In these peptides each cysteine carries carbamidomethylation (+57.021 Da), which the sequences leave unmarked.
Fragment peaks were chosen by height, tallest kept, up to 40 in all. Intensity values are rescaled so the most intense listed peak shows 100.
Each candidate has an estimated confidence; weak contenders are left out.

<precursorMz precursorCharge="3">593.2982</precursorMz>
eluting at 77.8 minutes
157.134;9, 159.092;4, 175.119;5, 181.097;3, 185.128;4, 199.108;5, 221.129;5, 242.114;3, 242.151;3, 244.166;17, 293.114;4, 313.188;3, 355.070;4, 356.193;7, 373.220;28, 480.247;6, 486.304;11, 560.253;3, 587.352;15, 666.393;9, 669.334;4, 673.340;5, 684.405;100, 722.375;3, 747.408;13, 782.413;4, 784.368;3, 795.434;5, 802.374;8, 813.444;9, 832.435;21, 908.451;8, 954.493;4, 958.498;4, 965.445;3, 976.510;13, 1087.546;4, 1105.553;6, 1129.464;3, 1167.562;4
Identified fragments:
a2: 157.134
y1: 175.119
internal-PT-H2O: 181.097
b2: 185.128
internal-PT: 199.108
b3: 242.151
internal-EY: 293.114
b4: 313.188
y3-NH3: 356.193
y3: 373.220
y8-NH3^2: 480.247
y4: 486.304
b6: 560.253
y5: 587.352
y6-H2O: 666.393
b7: 673.340
y6: 684.405
b8-H2O: 784.368
y7-H2O: 795.434
b8: 802.374
y7: 813.444
y8-H2O: 958.498
b9: 965.445
y8: 976.510
y9-H2O: 1087.546
y9: 1105.553
ID: ALGASCLEYEPTIPTR (very high)
Molecular formula: C77H124N20O26S
Theoretical neutral mass: 1776.8716 Da
Observed mass: 1776.873 Da

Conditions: Conditions of this sample: organism: Cuerna striata; material: spermatostyles (pooled from several males); extract: SDS-PAGE gel slice, in-gel tryptic digest; fraction: gel slice 2. Proteins were digested with trypsin. The instrument was Orbitrap Fusion Lumos.